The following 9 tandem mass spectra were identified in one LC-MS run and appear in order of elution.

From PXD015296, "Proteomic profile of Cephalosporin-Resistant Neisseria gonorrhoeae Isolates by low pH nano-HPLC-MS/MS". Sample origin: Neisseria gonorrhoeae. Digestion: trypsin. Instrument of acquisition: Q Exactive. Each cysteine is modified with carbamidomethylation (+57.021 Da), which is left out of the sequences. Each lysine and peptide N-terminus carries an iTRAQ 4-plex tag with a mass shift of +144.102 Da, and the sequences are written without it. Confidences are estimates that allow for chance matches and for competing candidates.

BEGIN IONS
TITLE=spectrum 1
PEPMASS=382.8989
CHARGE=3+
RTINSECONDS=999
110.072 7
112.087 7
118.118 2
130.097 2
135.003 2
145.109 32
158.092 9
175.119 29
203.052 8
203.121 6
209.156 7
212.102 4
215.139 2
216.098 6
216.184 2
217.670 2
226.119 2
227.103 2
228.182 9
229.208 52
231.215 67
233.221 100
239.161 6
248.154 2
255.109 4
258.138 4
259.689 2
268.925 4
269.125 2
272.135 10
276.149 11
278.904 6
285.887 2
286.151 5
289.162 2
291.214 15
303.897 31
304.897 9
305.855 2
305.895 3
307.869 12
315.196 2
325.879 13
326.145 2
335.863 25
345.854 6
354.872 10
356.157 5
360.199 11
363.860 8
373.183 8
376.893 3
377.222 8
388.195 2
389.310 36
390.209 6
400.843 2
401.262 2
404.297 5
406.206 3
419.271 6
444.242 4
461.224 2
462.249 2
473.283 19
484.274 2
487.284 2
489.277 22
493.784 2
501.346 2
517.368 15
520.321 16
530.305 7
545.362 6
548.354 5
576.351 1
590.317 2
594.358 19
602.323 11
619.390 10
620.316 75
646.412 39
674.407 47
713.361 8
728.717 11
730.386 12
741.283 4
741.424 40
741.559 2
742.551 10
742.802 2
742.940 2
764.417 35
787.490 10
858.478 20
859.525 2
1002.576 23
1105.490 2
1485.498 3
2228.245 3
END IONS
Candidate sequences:
#1 KQELANR: confident
Chemical formula: C43[13C]6H87N15[15N]2O14
Monoisotopic mass: 1145.6760 Da
Mass error: -1.0 ppm
Explained intensity: 28%
Backbone bonds with an ion: 6 of 6
Observed mass: 1145.675 Da
Ions assigned: 112.087 = R-NH3 immonium, 145.109 = tag ion, 158.092 = y1-NH3, 175.119 = y1, 209.156 = b1++, 272.135 = y2-NH3, 289.162 = y2, 360.199 = y3, 376.893 = parent-H2O+++, 377.222 = parent-NH3+++, 389.310 = a1, 473.283 = y4, 517.368 = a2, 545.362 = b2, 602.323 = y5, 646.412 = a3, 674.407 = b3, 713.361 = y6-NH3, 730.386 = y6, 787.490 = b4

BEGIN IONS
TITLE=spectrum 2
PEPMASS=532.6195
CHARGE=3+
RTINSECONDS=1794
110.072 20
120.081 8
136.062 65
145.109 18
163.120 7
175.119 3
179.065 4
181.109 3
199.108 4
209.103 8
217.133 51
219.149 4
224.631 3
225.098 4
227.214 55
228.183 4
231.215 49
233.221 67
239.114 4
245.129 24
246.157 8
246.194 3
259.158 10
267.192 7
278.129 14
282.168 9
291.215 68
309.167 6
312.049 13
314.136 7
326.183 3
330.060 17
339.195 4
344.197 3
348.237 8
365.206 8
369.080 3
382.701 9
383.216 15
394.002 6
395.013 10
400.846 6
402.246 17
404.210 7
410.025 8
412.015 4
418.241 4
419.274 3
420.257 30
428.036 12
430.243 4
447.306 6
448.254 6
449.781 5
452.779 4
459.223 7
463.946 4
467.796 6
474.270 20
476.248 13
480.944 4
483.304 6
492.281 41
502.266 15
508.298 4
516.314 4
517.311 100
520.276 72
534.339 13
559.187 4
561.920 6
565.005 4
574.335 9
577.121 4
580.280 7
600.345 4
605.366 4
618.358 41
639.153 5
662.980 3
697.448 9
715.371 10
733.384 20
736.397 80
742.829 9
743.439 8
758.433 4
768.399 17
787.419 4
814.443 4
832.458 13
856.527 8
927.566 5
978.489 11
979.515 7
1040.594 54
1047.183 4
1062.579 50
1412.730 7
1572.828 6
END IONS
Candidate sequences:
#1 HTHPFVDTPEK: confident
Chemical formula: C67[13C]6H110N18[15N]2O20
Monoisotopic mass: 1594.8347 Da
Mass error: +1.2 ppm
Explained intensity: 39%
Backbone bonds with an ion: 10 of 10
Observed mass: 1594.837 Da
Ions assigned: 110.072 = H immonium, 120.081 = F immonium, 145.109 = tag ion, 259.158 = y3++, 282.168 = b1, 291.215 = y1, 309.167 = b4++, 314.136 = internal-DTP, 344.197 = internal-PFV, 365.206 = b2-H2O, 382.701 = b5++, 383.216 = b2, 402.246 = y2-H2O, 420.257 = y2, 459.223 = internal-PFVD, 492.281 = a3, 502.266 = b3-H2O, 517.311 = y3, 520.276 = b3, 600.345 = y4-H2O, 618.358 = y4, 715.371 = y5-H2O, 733.384 = y5, 814.443 = y6-H2O, 832.458 = y6, 978.489 = b7, 979.515 = y7

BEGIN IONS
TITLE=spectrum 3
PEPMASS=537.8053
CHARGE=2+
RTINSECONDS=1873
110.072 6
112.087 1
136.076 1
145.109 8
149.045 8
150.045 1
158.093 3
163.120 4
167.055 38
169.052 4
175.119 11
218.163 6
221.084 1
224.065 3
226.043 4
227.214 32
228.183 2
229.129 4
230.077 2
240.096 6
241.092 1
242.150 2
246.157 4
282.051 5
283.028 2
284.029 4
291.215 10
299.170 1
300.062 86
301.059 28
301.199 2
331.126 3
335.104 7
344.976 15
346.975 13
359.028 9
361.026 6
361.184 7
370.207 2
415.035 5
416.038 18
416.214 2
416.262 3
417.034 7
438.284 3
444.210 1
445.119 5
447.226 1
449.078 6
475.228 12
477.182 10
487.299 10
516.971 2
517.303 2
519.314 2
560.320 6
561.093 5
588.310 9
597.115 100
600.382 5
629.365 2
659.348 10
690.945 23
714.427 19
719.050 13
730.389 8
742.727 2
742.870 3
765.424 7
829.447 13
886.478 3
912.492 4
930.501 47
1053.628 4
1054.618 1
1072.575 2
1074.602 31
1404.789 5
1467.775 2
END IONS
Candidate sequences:
#1 TDNIAAVAR: confident
Chemical formula: C42[13C]3H79N14[15N]O15
Monoisotopic mass: 1073.5951 Da
Mass error: +0.9 ppm
Explained intensity: 22%
Backbone bonds with an ion: 8 of 8
Observed mass: 1073.596 Da
Ions assigned: 112.087 = R-NH3 immonium, 145.109 = tag ion, 158.093 = y1-NH3, 175.119 = y1, 218.163 = a1, 229.129 = y2-NH3, 246.157 = b1, 361.184 = b2, 416.262 = y4, 475.228 = b3, 487.299 = y5, 560.320 = a4, 588.310 = b4, 600.382 = y6, 659.348 = b5, 714.427 = y7, 730.389 = b6, 829.447 = b7, 1074.602 = parent

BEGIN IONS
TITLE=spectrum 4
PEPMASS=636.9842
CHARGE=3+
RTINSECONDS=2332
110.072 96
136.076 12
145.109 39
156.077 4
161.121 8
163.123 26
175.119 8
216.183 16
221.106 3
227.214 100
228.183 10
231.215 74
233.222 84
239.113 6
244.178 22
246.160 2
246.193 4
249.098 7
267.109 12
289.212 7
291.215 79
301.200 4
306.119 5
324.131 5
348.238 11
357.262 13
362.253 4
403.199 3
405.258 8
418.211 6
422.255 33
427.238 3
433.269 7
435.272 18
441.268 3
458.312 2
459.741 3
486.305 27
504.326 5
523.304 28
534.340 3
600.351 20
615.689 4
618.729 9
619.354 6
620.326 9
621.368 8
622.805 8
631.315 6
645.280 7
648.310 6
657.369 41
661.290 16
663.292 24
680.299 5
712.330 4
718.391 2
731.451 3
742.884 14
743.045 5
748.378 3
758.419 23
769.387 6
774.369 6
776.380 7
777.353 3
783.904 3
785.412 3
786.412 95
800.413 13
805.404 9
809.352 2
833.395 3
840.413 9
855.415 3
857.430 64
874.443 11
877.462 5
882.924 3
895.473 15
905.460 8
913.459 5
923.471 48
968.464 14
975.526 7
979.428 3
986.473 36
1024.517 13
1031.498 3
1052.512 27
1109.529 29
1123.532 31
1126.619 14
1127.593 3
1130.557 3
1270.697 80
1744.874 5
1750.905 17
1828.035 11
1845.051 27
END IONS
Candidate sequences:
#1 VLENGEHEGYNTMK: confident
Chemical formula: C76[13C]6H129N21[15N]2O27S
Monoisotopic mass: 1907.9291 Da
Mass error: +0.9 ppm
Explained intensity: 55%
Backbone bonds with an ion: 12 of 13
Observed mass: 1907.931 Da
Ions assigned: 110.072 = H immonium, 136.076 = Y immonium, 145.109 = tag ion, 216.183 = a1, 239.113 = internal-EH-CO, 244.178 = b1, 249.098 = internal-EH-H2O, 267.109 = internal-EH, 291.215 = y1, 306.119 = internal-GEH-H2O, 324.131 = internal-GEH, 357.262 = b2, 422.255 = y2, 458.312 = a3, 486.305 = b3, 523.304 = y3, 600.351 = b4, 620.326 = y4-NH3, 631.315 = parent-NH3+++, 657.369 = b5, 712.330 = y11++, 758.419 = a6, 769.387 = b6-NH3, 786.412 = b6, 800.413 = y5, 833.395 = y13++, 840.413 = y6-NH3, 857.430 = y6, 895.473 = a7, 905.460 = b7-H2O, 923.471 = b7, 968.464 = y7-H2O, 986.473 = y7, 1024.517 = a8, 1052.512 = b8, 1109.529 = b9, 1123.532 = y8

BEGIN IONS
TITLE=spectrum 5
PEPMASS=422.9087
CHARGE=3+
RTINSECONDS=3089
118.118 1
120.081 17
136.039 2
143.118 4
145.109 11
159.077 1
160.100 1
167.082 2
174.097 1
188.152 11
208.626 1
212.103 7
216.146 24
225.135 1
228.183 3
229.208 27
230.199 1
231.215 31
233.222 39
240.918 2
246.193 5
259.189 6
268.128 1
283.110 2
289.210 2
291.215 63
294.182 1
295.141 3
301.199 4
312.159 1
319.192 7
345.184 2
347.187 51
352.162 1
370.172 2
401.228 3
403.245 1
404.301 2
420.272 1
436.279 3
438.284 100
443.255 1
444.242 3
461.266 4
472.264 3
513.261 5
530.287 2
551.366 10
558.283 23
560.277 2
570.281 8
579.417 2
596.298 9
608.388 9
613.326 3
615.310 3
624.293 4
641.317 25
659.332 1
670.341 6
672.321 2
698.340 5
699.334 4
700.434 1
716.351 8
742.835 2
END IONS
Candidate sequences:
#1 AMPNTGIFK: confident
Chemical formula: C52[13C]6H95N13[15N]2O14S
Monoisotopic mass: 1265.7046 Da
Mass error: -0.2 ppm
Explained intensity: 64%
Backbone bonds with an ion: 8 of 8
Observed mass: 1265.704 Da
Ions assigned: 120.081 = F immonium, 145.109 = tag ion, 159.077 = internal-TG, 188.152 = a1, 212.103 = internal-PN, 216.146 = b1, 291.215 = y1, 319.192 = a2, 347.187 = b2, 370.172 = internal-PNTG, 420.272 = y2-H2O, 438.284 = y2, 444.242 = b3, 530.287 = a4, 551.366 = y3, 558.283 = b4, 608.388 = y4, 641.317 = b5-H2O, 659.332 = b5, 698.340 = b6-H2O, 716.351 = b6

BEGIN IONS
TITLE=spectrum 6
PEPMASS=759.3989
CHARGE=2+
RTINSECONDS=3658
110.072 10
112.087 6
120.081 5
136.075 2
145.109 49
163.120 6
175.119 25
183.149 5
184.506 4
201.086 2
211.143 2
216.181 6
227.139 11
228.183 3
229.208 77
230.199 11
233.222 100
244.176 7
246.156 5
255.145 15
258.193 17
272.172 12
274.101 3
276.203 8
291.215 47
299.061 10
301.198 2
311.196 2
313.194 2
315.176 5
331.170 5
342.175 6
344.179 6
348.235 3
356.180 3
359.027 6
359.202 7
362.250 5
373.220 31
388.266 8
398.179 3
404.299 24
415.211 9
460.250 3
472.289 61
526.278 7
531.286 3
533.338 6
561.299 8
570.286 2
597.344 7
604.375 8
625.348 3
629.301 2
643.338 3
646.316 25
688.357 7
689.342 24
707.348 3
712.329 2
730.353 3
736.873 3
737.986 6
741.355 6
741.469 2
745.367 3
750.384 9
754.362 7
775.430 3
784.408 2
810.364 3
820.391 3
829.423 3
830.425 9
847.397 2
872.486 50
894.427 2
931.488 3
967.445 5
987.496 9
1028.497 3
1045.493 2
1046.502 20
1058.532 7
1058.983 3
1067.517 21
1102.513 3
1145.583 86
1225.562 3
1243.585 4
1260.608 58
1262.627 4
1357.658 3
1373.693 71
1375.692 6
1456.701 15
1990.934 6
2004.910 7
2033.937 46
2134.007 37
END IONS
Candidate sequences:
#1 LDSADLATDISPR: confident
Chemical formula: C61[13C]3H108N17[15N]O24
Monoisotopic mass: 1516.7855 Da
Mass error: -1.5 ppm
Explained intensity: 42%
Backbone bonds with an ion: 11 of 12
Observed mass: 1516.783 Da
Ions assigned: 112.087 = R-NH3 immonium, 145.109 = tag ion, 175.119 = y1, 230.199 = a1, 255.145 = y2-NH3, 258.193 = b1, 272.172 = y2, 274.101 = internal-DSA, 342.175 = y3-NH3, 359.202 = y3, 373.220 = b2, 460.250 = b3, 472.289 = y4, 531.286 = b4, 570.286 = y5-NH3, 646.316 = b5, 688.357 = y6, 750.384 = parent-H2O++, 830.425 = b7, 872.486 = y8, 931.488 = b8, 987.496 = y9, 1028.497 = b9-H2O, 1046.502 = b9, 1058.532 = y10, 1145.583 = y11, 1243.585 = y12-NH3, 1260.608 = y12

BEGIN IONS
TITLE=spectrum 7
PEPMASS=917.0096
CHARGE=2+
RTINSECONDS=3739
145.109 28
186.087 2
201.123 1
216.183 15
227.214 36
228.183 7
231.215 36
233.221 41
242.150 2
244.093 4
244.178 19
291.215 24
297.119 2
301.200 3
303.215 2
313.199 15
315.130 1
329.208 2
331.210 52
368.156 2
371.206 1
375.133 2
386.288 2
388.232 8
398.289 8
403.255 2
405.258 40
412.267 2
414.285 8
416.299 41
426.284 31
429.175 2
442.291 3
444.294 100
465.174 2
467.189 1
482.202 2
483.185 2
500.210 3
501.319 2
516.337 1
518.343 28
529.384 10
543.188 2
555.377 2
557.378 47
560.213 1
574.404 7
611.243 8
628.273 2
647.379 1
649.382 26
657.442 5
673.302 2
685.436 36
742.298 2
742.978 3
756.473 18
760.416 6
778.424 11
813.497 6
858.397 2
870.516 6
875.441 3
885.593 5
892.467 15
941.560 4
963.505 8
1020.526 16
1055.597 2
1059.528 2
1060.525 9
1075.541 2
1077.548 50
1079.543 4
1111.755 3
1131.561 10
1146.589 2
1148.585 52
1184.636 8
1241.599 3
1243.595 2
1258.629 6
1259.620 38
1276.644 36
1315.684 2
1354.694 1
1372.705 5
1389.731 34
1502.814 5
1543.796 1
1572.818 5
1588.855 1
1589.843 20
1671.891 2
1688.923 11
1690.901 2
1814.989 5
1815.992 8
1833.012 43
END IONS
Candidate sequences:
#1 VSIIQAGGANEMLNK: confident
Chemical formula: C73[13C]6H137N21[15N]2O24S
Monoisotopic mass: 1832.0070 Da
Mass error: -1.3 ppm
Explained intensity: 79%
Backbone bonds with an ion: 14 of 14
Observed mass: 1832.005 Da
Ions assigned: 145.109 = tag ion, 186.087 = internal-AN, 201.123 = internal-SI, 216.183 = a1, 242.150 = internal-IQ, 244.093 = internal-NE, 244.178 = b1, 291.215 = y1, 297.119 = internal-ANE-H2O, 303.215 = a2, 313.199 = b2-H2O, 315.130 = internal-ANE, 331.210 = b2, 375.133 = internal-NEM, 388.232 = y2-NH3, 405.258 = y2, 416.299 = a3, 426.284 = b3-H2O, 444.294 = b3, 501.319 = y3-NH3, 518.343 = y3, 529.384 = a4, 557.378 = b4, 649.382 = y4, 657.442 = a5, 685.436 = b5, 756.473 = b6, 760.416 = y5-H2O, 778.424 = y5, 813.497 = b7, 870.516 = b8, 875.441 = y6-NH3, 892.467 = y6, 941.560 = b9, 963.505 = y7, 1020.526 = y8, 1055.597 = b10, 1060.525 = y9-NH3, 1077.548 = y9, 1131.561 = y10-NH3, 1148.585 = y10, 1184.636 = b11, 1258.629 = y11-H2O, 1259.620 = y11-NH3, 1276.644 = y11, 1315.684 = b12, 1372.705 = y12-NH3, 1389.731 = y12, 1502.814 = y13, 1572.818 = y14-NH3, 1589.843 = y14, 1833.012 = parent

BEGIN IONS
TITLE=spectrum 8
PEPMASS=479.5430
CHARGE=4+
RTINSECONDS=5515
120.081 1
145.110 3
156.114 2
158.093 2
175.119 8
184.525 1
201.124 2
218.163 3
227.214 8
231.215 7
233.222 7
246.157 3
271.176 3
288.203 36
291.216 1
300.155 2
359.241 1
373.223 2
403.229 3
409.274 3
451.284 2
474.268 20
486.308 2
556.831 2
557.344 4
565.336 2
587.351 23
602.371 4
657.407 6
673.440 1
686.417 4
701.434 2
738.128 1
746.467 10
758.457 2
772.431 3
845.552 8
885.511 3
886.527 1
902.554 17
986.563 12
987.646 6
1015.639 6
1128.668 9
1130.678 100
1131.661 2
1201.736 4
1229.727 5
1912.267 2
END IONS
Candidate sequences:
#1 TIDKVGIDVVLADLR: confident
Chemical formula: C80[13C]6H151N21[15N]2O25
Monoisotopic mass: 1914.1393 Da
Mass error: +1.8 ppm
Explained intensity: 45%
Backbone bonds with an ion: 11 of 14
Observed mass: 1914.143 Da
Ions assigned: 145.110 = tag ion, 158.093 = y1-NH3, 175.119 = y1, 218.163 = a1, 246.157 = b1, 271.176 = y2-NH3, 288.203 = y2, 300.155 = internal-LAD, 359.241 = b2, 403.229 = y3, 474.268 = b3, 556.831 = b8-H2O++, 587.351 = y5, 686.417 = y6, 746.467 = b4, 902.554 = b6, 987.646 = a7, 1015.639 = b7, 1201.736 = a9, 1229.727 = b9

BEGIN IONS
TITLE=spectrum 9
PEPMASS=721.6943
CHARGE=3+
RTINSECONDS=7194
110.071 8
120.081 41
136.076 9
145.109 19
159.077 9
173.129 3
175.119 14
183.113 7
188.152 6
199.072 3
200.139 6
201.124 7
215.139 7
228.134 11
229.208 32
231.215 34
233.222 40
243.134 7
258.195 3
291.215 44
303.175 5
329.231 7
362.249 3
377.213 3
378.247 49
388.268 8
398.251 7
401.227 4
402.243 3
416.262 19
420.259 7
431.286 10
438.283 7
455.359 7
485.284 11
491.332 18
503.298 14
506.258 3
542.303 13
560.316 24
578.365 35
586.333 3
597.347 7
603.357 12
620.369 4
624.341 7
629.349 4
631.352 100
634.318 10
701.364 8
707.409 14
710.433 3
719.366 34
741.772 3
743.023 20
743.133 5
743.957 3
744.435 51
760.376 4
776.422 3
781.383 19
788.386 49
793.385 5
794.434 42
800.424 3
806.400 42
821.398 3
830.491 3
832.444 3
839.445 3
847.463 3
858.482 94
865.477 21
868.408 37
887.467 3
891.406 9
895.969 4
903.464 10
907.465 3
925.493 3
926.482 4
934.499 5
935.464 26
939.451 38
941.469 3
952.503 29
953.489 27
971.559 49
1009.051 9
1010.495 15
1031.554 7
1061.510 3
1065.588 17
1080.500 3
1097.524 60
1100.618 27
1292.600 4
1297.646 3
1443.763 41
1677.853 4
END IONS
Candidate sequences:
#1 ASLSTDSFISAASFQETTR: confident
Chemical formula: C90[13C]3H147N24[15N]O34
Monoisotopic mass: 2162.0613 Da
Mass error: -0.1 ppm
Explained intensity: 31%
Backbone bonds with an ion: 14 of 18
Observed mass: 2162.061 Da
Ions assigned: 120.081 = F immonium, 145.109 = tag ion, 175.119 = y1, 188.152 = a1, 303.175 = b2, 377.213 = y3, 388.268 = a3, 398.251 = b3-H2O, 416.262 = b3, 485.284 = b4-H2O, 503.298 = b4, 506.258 = y4, 586.333 = b5-H2O, 634.318 = y5, 701.364 = b6-H2O, 719.366 = b6, 781.383 = y6, 788.386 = b7-H2O, 806.400 = b7, 868.408 = y7, 935.464 = b8-H2O, 939.451 = y8, 1010.495 = y9, 1080.500 = y10-NH3, 1097.524 = y10
Probably mixed in: AISSGALNLELSASESLSK (3+), giving 291.215 = y1, 329.231 = b2, 378.247 = y2, 491.332 = y3, 560.316 = b5, 578.365 = y4, 631.352 = b6, 707.409 = y5, 744.435 = b7, 794.434 = y6, 858.482 = b8, 865.477 = y7, 952.503 = y8, 971.559 = b9, 1065.588 = y9